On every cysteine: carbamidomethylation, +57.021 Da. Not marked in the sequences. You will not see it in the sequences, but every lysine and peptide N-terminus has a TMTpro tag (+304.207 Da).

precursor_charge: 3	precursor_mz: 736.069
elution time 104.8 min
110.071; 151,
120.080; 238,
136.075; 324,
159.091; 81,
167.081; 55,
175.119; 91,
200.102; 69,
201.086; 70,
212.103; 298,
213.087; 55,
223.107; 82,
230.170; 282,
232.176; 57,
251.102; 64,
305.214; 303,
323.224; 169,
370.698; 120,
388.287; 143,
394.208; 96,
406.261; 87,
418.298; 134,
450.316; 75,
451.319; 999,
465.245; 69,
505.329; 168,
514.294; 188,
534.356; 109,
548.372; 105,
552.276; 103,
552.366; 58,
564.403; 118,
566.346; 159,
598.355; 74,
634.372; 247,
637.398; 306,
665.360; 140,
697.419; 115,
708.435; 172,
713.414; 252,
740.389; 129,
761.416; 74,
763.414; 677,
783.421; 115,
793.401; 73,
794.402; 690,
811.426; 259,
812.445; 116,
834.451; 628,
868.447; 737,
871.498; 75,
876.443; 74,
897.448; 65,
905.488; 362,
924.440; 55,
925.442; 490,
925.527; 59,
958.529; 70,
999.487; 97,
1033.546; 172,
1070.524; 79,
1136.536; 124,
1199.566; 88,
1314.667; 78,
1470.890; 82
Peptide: TVEEAAQLALDYM(ox)K
P(correct): 0.99
Elemental formula: C85[13C]14H162N18[15N]4O31S | Monoisotopic mass: 2205.1848 Da | Explained intensity: 39% | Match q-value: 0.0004 | Organism: Mus musculus
Assigned peaks: 136.08 Imm-Y | 305.21 intact tag | 406.26 b1 | 451.32 y1 | 505.33 b2 | 534.36 y2-CH4SO | 598.36 y2 | 634.37 b3 | 697.42 y3-CH4SO | 761.42 y3 | 763.41 b4 | 812.45 y4-CH4SO | 834.45 b5 | 876.44 y4 | 905.49 b6 | 925.53 y5-CH4SO | 1033.55 b7
Another precursor seems to contribute: CSIEMPNISYAWK (3+), giving 552.28 b2 | 637.40 y2 | 665.36 b3 | 708.44 y3 | 794.40 b4 | 871.50 y4 | 925.44 b5 | 958.53 y5 | 1136.54 b7

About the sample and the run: Source organism: Mus musculus. Sample conditions: material: chondrocytes; extract: total protein (unenriched); fraction: 01. Digestion of the proteins employed trypsin. MS/MS acquired on Orbitrap Fusion Lumos.